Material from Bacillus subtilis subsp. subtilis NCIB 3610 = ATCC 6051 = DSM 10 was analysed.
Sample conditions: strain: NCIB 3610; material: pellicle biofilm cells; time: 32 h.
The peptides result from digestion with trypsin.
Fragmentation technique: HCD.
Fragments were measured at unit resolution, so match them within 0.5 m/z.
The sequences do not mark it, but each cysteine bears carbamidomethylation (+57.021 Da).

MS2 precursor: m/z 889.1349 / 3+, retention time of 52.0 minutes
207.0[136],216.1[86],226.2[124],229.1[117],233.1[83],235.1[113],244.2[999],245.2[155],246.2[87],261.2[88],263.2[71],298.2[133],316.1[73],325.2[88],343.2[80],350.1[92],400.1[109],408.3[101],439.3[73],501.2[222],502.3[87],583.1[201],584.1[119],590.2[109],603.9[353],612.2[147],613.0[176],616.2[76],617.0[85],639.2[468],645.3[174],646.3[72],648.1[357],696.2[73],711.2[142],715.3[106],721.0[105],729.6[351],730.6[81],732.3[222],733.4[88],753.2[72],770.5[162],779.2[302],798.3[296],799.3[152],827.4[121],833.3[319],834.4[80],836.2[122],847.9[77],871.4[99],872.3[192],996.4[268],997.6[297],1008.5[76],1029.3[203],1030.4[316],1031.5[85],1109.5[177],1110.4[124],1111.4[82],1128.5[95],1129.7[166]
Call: DRTQPLSPLNTAYVIYTSGSTGVPK
Reliability: 99%
Runners-up: n/a
Chemical formula: C118H189N31O39; Error: +2.6 ppm; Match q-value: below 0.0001; From protein: Dimodular nonribosomal peptide synthase (dhbF, P45745); Measured neutral mass: 2664.383 Da
Peaks accounted for: 244.2 [y(2)], 343.2 [y(3)], 400.1 [y(4)], 645.3 [y(7)], 732.3 [y(8)], 833.3 [y(9)], 996.4 [y(10)], 1109.5 [y(11)], 711.2 [b(6)], 798.3 [b(7)], 1008.5 [b(9)], 612.2 [b(11)^2+], 648.1 [b(12)^2+], 729.6 [b(13)^2+], 779.2 [b(14)^2+], 715.3 [y(8)-NH3], 1030.4 [b(19)-H2O^2+], 501.2 [y(5) or b(4)], 639.2 [b(12)-H2O^2+ or b(12)-NH3^2+], 646.3 [y(7) 13C], 733.4 [y(8) 13C], 799.3 [b(7) 13C], 834.4 [y(9) 13C], 1110.4 [y(11) 13C]